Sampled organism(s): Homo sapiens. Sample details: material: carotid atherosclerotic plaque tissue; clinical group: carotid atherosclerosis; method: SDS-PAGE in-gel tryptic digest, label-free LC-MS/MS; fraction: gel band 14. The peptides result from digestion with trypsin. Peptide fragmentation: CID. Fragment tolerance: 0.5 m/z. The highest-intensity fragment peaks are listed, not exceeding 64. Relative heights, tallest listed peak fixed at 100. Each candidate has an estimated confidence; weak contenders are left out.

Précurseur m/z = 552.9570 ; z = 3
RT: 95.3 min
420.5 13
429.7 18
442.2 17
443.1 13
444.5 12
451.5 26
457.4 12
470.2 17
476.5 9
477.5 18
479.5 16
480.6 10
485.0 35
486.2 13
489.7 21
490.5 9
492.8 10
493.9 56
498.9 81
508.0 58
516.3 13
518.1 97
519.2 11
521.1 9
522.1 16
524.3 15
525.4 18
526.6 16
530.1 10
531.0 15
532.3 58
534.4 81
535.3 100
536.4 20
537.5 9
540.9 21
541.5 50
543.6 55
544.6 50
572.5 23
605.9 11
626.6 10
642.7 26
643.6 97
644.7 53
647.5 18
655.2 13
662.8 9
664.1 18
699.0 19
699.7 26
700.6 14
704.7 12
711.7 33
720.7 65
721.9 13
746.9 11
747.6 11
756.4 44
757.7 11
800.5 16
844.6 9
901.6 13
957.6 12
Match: (cam)-SHDTTSNTLAQLLAK
Estimated probability: 30%
Other possibilities: SHD(cam)TTSNTLAQLLAK [20%]; SH(cam)DTTSNTLAQLLAK [15%]
These differ only in where the modification sits.
Neutral mass: 1655.849 Da
Ions assigned (top candidate): 429.7 is y8(2+), 444.5 is y4, 451.5 is b8(2+), 508.0 is b9(2+), 530.1 is y10(2+), 543.6 is b10(2+), 572.5 is y5, 643.6 is y6, 644.7 is y6 iso1, 664.1 is b12(2+), 720.7 is b13(2+), 800.5 is b7